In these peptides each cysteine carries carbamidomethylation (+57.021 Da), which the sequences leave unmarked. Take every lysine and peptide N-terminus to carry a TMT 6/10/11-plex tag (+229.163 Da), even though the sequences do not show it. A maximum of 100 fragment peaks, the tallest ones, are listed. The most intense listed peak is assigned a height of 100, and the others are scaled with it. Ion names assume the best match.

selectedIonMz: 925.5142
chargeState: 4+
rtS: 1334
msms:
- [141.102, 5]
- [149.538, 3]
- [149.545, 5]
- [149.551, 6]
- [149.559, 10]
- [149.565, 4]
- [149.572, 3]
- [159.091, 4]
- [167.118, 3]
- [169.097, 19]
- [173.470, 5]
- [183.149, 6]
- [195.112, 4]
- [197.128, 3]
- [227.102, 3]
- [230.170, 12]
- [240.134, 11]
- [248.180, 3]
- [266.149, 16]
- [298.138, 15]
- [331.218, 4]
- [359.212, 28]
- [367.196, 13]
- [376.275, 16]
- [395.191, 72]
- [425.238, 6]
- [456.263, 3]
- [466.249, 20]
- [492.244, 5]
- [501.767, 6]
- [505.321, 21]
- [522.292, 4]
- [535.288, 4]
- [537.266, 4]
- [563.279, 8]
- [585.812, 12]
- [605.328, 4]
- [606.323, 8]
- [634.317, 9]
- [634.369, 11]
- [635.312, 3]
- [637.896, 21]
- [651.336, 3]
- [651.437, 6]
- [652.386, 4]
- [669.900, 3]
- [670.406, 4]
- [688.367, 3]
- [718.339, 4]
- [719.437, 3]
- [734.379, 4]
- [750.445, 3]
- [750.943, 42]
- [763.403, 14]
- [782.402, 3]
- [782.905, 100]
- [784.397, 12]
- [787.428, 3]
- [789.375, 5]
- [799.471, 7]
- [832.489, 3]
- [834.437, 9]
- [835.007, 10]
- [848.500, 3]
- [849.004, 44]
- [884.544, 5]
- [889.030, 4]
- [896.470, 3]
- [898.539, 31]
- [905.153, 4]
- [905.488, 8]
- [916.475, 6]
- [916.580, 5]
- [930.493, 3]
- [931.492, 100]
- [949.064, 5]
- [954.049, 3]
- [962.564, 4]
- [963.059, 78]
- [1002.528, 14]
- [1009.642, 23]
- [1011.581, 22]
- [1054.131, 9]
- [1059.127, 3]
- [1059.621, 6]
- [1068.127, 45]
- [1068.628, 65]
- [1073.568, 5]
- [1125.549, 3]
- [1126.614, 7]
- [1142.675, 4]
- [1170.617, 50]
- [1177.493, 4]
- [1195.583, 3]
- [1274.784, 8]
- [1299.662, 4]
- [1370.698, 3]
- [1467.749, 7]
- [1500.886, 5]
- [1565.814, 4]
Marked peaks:
ion	m/z
int. PA-CO	141.102
int. PP-CO	167.118
int. PA	169.097
int. PP	195.112
int. PV	197.128
int. PE	227.102
tag ion	230.170
int. PAA	240.134
int. PPA	266.149
int. APE	298.138
a1	331.218
b1	359.212
y1	376.275
int. PAPE	395.191
int. EPVV	425.238
b2	456.263
y6²⁺	466.249
int. PPAPE	492.244
y7²⁺	501.767
y2	505.321
int. PEPVV	522.292
int. PAEPAA	537.266
int. PPAEPA	563.279
y9²⁺	585.812
int. PLPPAE	605.328
b8²⁺	637.896
int. PEPVVE	651.336
int. PPVK	651.437
b4	652.386
y12²⁺	734.379
b10²⁺	750.943
y4	763.403
y13²⁺	782.905
b11²⁺	799.471
y5	834.437
b12²⁺	849.004
b13²⁺	898.539
y6	931.492
b14-H2O²⁺	954.049
b14²⁺	963.059
y7	1002.528
b5	1009.642
b15²⁺	1011.581
b16-H2O²⁺	1059.127
b16-NH3²⁺	1059.621
b16²⁺	1068.127
b16²⁺ iso1	1068.628
y8	1073.568
y9	1170.617
b8	1274.784
y10	1299.662
y11	1370.698
y12	1467.749
b10	1500.886
Peptide candidates:
- EPPVKPPAPEPVVEPLPPAEPAAPAEEEK (near certain, 99%)
PTMs: only the fixed ones
Formula: C162[13C]12H275N34[15N]3O50
Theoretical neutral mass: 3698.0427 Da
Precursor mass error: -4.1 ppm
Bond coverage: 23 of 28
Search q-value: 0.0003
Protein match: RNA polymerase II degradation factor 1 (CTHT_0035110, G0S6P4)
Order taken from the database: P3-V4, P6-A8, P9-E10

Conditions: The sample material stems from Thermochaetoides thermophila. Conditions of this sample: strain: CGMCC 3.17990; material: mycelium; medium: CCM medium; time: 3 days growth; temperature: 30, 50 and 55 °C mixed in one TMT set; fraction: 6. Enzyme used for proteolysis: trypsin. Peptides were fragmented with HCD and the spectra were recorded on Q Exactive Plus.